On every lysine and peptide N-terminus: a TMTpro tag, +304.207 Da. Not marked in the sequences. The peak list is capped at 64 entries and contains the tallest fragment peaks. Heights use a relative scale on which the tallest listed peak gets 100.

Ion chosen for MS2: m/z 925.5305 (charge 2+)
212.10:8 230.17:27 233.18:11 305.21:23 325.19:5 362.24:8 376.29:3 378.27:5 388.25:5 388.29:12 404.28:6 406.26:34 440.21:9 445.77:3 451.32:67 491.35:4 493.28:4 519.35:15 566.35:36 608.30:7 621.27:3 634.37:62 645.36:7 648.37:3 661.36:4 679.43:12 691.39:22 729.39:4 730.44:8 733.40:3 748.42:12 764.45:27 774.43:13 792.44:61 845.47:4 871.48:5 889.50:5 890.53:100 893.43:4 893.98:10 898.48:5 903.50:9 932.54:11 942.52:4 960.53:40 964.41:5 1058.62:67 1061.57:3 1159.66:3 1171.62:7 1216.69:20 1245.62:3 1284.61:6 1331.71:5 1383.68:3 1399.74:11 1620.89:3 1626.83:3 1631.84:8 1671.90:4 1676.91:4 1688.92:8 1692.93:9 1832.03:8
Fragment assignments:
* 451.32 = y1 +K
* 566.35 = y2 +D
* 679.43 = y3 +I
* 890.53 = y5 +PN
* 1058.62 = y7 +PA
* 1159.66 = y8 +T
* 1216.69 = y9 +G
* 1331.71 = y10 +D
* 406.26 = b1 +T
* 519.35 = b2 +L
* 634.37 = b3 +D
* 691.39 = b4 +G
* 792.44 = b5 +T
* 960.53 = b7 +PA
* 1171.62 = b9 +PN
* 1399.74 = b11 +ID
* 774.43 = b5-H2O
* 871.48 = b6-H2O
* 942.52 = b7-H2O
* 378.27 = a1
* 491.35 = a2
* 764.45 = a5
* 932.54 = a7
* 212.10 = internal PN
* 325.19 = internal PNI
* 440.21 = internal PNID
* 493.28 = internal PAPNI
* 608.30 = internal PAPNID
* 305.21 = tag ion
Ranked matches:
#1 TLDGTPAPNIDK (0.99)
Modified residues: only the fixed ones; Elemental formula: C69[13C]14H138N16[15N]4O26; Calculated monoisotopic mass: 1849.0442 Da; Precursor mass error: +1.2 ppm; Bonds covered: 9 of 11; From protein: Aminopeptidase N (Anpep, P97449); Residues: 141-152; Protein's organism: Mus musculus; Observed mass: 1849.046 Da

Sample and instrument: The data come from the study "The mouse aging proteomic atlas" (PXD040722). The sample comes from Mus musculus. Conditions of this sample: strain: C57BL/6J; genotype: wild type; mixed in run: ages 6, 15, 24 and 30 months. The digestion used trypsin. The measurements were made on Orbitrap Fusion Lumos.